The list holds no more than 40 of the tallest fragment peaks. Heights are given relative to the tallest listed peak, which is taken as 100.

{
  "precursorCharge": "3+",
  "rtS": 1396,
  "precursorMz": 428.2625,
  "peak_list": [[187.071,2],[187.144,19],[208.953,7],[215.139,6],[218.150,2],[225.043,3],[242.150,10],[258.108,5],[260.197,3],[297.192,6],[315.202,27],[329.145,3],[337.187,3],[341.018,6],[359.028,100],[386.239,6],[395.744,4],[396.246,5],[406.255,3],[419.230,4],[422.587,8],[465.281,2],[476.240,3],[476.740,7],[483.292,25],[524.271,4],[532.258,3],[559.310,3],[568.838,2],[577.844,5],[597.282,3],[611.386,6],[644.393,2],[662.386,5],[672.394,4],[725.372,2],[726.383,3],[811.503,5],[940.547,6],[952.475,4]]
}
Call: KTLESLKPAPAK
Match confidence: 99%
Modifications: none
Formula: C58H103N15O17
Theoretical neutral mass: 1281.7656 Da
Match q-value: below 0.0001
Protein: Meiotic expression up-regulated protein 6 PH domain-containing protein (CTHT_0073550, G0SHV9)
Position in protein: 216-227
Protein's organism: Chaetomium thermophilum
Observed mass: 1281.766 Da
Order not fixed by the main ion series: T2-L3
Annotated peaks:
m/z 218.150: y2
m/z 242.150: y5++
m/z 297.192: y3-H2O
m/z 315.202: y3
m/z 337.187: internal PAPA
m/z 386.239: y4
m/z 406.255: y8++
m/z 422.587: precursor-NH3+++
m/z 483.292: y5
m/z 559.310: b5
m/z 568.838: b11++
m/z 577.844: y11++
m/z 611.386: y6
m/z 644.393: a6
m/z 672.394: b6
m/z 811.503: y8
m/z 940.547: y9

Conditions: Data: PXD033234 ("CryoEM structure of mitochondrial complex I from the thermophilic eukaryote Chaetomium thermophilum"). Biological source: Thermochaetoides thermophila. Conditions of this sample: material: purified mitochondrial complex I. The protease used was trypsin. Fragmentation by HCD; spectra measured on Orbitrap Fusion Lumos.